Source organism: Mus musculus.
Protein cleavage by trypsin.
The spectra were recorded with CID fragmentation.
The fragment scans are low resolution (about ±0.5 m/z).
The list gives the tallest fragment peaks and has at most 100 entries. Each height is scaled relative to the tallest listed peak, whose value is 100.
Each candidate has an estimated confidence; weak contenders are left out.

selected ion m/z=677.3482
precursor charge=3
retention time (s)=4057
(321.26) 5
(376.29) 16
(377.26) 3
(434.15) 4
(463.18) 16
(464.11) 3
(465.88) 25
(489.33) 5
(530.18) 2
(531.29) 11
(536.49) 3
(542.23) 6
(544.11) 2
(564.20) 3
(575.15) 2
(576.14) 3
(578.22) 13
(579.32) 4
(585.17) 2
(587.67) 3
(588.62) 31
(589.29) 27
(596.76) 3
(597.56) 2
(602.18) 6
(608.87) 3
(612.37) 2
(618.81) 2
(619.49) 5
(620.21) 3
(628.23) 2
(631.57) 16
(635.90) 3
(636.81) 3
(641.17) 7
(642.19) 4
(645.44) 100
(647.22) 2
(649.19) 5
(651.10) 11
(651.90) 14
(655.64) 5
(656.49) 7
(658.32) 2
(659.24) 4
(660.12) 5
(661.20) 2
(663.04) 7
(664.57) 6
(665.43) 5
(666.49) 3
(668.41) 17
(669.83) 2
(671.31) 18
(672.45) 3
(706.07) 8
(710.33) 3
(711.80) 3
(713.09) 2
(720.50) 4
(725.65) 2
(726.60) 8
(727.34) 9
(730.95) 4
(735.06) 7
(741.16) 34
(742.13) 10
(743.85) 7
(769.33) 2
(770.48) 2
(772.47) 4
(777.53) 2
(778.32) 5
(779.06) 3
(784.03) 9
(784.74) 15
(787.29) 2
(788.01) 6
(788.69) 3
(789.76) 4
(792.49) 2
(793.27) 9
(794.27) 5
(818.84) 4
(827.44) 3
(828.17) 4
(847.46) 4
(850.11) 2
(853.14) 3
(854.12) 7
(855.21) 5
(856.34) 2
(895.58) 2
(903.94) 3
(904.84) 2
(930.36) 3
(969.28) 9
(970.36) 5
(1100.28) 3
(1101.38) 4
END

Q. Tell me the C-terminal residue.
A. Lysine, written K.

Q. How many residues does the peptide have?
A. A total of 13 residues.

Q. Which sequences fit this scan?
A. {"[TMT6plex]-SFSLEHMDIYDSK[TMT6plex]": "very strong, 99%"}

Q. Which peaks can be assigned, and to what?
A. 376.29 y1, 377.26 y1 iso1, 463.18 y2, 465.88 b6++, 531.29 b7++, 578.22 y3, 579.32 y3 iso1, 588.62 b8++, 645.44 b9++, 671.31 p-H2O+++, 727.34 b10++, 741.16 y4, 742.13 y4 iso1, 784.03 y11++, 784.74 b11++, 793.27 b5, 794.27 b5 iso1, 930.36 b6, 969.28 y6, 970.36 y6 iso1

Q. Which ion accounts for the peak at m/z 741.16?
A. The signal at m/z 741.16 corresponds to y4, namely the last 4 residues (YDSK), charge 1+.

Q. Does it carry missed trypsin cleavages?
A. No.

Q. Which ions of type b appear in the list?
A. b5, b6, b7, b8, b9, b10 and b11.